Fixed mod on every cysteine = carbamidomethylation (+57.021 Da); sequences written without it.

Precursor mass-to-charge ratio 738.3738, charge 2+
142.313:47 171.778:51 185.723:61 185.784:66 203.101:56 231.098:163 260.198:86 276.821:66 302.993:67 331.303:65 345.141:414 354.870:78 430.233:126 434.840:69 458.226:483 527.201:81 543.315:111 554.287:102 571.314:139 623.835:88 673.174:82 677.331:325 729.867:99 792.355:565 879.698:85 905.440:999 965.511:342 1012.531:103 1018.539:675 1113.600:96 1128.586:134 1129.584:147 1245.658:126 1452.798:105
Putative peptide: TENLLLDGNMDIK
Assignment confidence: confident, 99%
Mass error: -0.5 ppm | Backbone bonds with an ion: 7 of 12 | Protein: Serine/threonine-protein kinase SIK1 (SIK1, P57059) | Position in protein: 152-164 | Organism: Homo sapiens | Neutral mass: 1474.733 Da | Order not shown by the fragments: T1-E2, G8-D11, I12-K13
Assignments:
| m/z | ion |
|---|---|
| 203.101 | a2 |
| 231.098 | b2 |
| 260.198 | y2 |
| 345.141 | b3 |
| 430.233 | a4 |
| 458.226 | b4 |
| 543.315 | a5 |
| 554.287 | b5-17 |
| 571.314 | b5 |
| 677.331 | y6 |
| 729.867 | precursor-17(2+) |
| 792.355 | y7 |
| 905.440 | y8 |
| 1018.539 | y9 |
| 1113.600 | y10-18 |
| 1245.658 | y11 |

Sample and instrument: Species sampled: Homo sapiens. Digestion was done with trypsin. The fragments were produced by HCD.